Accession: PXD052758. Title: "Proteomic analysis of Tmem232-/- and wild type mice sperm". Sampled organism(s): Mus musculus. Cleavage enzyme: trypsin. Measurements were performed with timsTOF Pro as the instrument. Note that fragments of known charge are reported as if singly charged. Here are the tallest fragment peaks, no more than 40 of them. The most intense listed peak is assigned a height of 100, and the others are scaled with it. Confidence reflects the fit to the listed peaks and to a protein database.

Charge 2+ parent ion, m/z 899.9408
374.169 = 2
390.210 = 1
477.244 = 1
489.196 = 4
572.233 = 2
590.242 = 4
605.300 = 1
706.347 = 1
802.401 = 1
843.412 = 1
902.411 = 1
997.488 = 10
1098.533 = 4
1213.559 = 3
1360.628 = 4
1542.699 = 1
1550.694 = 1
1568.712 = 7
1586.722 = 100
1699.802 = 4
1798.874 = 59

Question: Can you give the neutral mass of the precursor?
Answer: Using (m/z − 1.00728) × 2, the mass is 1797.867 Da.

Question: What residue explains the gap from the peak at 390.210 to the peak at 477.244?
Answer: Delta = 87.034; match: serine (S) (residue mass 87.032).

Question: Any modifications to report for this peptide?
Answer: No modifications to list.

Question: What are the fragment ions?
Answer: 390.210: y3 +WGK, 477.244: y4 +S, 605.300: y5 +Q, 706.347: y6 +T, 843.412: y7 +H, 997.488: y9 +PG, 1098.533: y10 +T, 1213.559: y11 +D, 1360.628: y12 +F, 1586.722: y14 +PE, 1699.802: y15 +I, 802.401: b7, 1568.712: y14-H2O, 1798.874: parent, 374.169: internal PEF, 489.196: internal PEFD, 590.242: internal PEFDT

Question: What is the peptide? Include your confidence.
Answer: {"VIPEFDTPGHTQSWGK": 0.99}

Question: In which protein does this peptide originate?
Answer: Beta-hexosaminidase subunit beta (Hexb, P20060), residues 264 to 279.

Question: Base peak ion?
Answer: Ion: y14. m/z: 1586.722. Corresponds to the last 14 residues (PEFDTPGHTQSWGK), charge 1+.